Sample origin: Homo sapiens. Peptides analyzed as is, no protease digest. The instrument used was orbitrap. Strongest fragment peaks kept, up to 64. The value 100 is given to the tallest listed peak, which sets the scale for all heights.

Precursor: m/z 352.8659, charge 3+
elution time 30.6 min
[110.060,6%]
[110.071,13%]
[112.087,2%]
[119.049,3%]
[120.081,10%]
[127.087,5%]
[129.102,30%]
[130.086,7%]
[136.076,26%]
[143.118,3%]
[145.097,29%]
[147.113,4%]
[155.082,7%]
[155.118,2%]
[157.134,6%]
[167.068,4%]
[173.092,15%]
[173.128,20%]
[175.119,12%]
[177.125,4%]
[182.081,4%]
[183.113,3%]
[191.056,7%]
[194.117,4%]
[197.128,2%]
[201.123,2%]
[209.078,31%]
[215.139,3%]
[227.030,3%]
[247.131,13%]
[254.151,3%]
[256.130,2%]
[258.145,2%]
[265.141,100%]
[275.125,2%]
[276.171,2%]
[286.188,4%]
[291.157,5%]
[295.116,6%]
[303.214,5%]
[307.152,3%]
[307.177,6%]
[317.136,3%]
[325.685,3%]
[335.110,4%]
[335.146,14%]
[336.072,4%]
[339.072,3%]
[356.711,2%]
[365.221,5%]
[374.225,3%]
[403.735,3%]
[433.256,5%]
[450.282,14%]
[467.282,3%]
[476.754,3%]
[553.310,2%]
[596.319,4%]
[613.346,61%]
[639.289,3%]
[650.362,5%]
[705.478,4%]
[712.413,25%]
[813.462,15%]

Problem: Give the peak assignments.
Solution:
175.119: y_1 +R
303.214: y_2 +K
450.282: y_3 +F
613.346: y_4 +Y
307.177: y_4^2+
712.413: y_5 +V
356.711: y_5^2+
813.462: y_6 +T
173.092: b_2 +AT
286.188: y_2-NH3
433.256: y_3-NH3
596.319: y_4-NH3
155.082: b_2-H2O
145.097: a_2
112.087: R-NH3 immonium
120.081: F immonium
136.076: Y immonium

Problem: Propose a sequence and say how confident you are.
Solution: ATATVYFKR - 99%

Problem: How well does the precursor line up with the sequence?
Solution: Since the calculated m/z is 352.8661, the error works out to -0.5 ppm.